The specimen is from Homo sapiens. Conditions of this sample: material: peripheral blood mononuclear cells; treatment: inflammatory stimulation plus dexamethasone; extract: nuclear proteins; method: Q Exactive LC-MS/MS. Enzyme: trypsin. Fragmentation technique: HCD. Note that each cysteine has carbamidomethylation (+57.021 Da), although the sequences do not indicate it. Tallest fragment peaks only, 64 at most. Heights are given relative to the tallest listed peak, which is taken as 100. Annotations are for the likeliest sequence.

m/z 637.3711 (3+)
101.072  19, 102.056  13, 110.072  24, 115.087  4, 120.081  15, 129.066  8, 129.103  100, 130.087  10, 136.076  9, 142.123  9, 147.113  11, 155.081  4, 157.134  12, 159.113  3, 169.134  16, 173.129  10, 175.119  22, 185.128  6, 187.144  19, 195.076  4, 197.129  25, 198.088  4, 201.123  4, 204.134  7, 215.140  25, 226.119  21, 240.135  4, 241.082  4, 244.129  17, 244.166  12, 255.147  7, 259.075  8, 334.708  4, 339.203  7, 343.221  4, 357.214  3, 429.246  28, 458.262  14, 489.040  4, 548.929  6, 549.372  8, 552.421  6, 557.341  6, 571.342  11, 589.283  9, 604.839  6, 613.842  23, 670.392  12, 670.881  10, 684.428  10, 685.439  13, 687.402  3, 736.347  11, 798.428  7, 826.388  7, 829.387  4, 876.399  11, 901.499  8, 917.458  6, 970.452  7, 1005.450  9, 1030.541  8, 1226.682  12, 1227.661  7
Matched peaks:
147.113: y(1) +K
204.134: y(2) +G
429.246: y(4) +PQ
557.341: y(5) +K
685.439: y(6) +K
343.221: y(6)++
1030.541: y(9) +ETD
1226.682: y(11) +PV
613.842: y(11)++
670.392: y(12)++ +L
215.140: b(2) +LT
458.262: b(4) +DK
571.342: b(5) +I
684.428: b(6) +L
129.103: y(1)-H2O
130.087: y(1)-NH3
334.708: y(6)-NH3++
604.839: y(11)-H2O++
197.129: b(2)-H2O
187.144: a(2)
357.214: int. DKI
101.072: imm Q
102.056: imm E
Shortlist: {"LTDKILPVETDKKPQGK": "99%"}
Molecular formula: C85H148N22O27
Monoisotopic mass: 1909.0884 Da
Error: +1.6 ppm
Intensity explained: 52%
Precursor neutral mass: 1909.091 Da